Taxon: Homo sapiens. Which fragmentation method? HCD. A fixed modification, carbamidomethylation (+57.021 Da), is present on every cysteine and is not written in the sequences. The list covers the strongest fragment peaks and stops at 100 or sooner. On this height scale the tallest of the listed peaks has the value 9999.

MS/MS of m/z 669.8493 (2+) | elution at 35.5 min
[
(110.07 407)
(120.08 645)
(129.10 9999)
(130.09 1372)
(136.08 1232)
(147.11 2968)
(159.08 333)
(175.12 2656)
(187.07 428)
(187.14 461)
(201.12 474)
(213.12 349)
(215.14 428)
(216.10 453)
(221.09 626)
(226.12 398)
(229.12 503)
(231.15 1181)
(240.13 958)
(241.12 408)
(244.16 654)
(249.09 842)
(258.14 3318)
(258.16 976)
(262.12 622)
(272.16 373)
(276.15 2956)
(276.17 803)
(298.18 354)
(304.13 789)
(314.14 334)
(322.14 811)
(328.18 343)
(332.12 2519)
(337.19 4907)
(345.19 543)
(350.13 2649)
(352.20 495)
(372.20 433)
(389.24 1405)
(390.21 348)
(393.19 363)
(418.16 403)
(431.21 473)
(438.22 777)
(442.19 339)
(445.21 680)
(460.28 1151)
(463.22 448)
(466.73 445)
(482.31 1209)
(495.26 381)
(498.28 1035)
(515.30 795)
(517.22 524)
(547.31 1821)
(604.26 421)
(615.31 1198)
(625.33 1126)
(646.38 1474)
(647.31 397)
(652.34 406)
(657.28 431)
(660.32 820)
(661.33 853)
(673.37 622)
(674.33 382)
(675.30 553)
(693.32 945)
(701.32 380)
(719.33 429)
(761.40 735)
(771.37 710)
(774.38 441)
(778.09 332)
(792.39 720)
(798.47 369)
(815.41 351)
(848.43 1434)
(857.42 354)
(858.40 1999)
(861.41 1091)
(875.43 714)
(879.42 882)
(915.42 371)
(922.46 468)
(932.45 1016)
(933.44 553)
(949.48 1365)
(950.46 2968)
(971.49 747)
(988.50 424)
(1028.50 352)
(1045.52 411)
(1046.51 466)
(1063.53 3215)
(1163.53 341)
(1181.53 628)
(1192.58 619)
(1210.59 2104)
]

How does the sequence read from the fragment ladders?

Precursor at m/z 669.8493 and 2+, hence neutral mass 1337.684 Da.

The y series goes from the C-terminus, and its starting value is water plus a proton (19.018):
y1 147.11: +128.09 = K
y2 276.15: +129.04 = E
y3 389.24: +113.09 = L/I
y4 460.28: +71.04 = A
y5 547.31: +87.03 = S
y6 646.38: +99.07 = V
y7 761.40: +115.02 = D
y8 848.43: +87.03 = S
y9 949.48: +101.05 = T
y11 1210.59: +261.11 = possibly F + N (order not shown)
Last y ion to MH+: 128.10 = K

Reading the b ions from the N-terminus, with a proton (1.007) as the start:
b2 276.17: +275.16 = possibly F + K (order not shown)
b3 390.21: +114.04 = N
b 693.32: +303.11 = an open gap
b 792.39: +99.07 = V
b 879.42: +87.03 = S
b 950.46: +71.04 = A
b 1192.58: +242.12 = possibly E + L/I, or K + N, or N + Q (order not shown)
The whole peptide (MH+ - H2O) lies 128.10 above the last b ion, matching K

Given the precursor mass, the b ion at 276.17 and the y ion at 1210.59 break bonds that are 147.06 apart: F

The match is KFNTSDVSAIEK (calculated mass 1337.683 Da). These steps cannot tell L from I.

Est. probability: 99%
What each peak is:
120.08: imm F
129.10: y1-H2O
130.09: y1-NH3
147.11: y1
159.08: int SA
216.10: int NT
258.14: y2-H2O
258.16: b2-H2O
262.12: int FN
272.16: int SAI
276.15: y2
276.17: b2
372.20: b3-H2O
389.24: y3
390.21: b3
418.16: int NTSD
431.21: b8-H2O²⁺
460.28: y4
466.73: b9-H2O²⁺
547.31: y5
646.38: y6
661.33: p-NH3²⁺
693.32: b6
761.40: y7
774.38: b7-H2O
792.39: b7
848.43: y8
861.41: b8-H2O
879.42: b8
922.46: a9
932.45: b9-H2O
949.48: y9
950.46: b9
1045.52: b10-H2O
1046.51: b10-NH3
1192.58: b11
1210.59: y11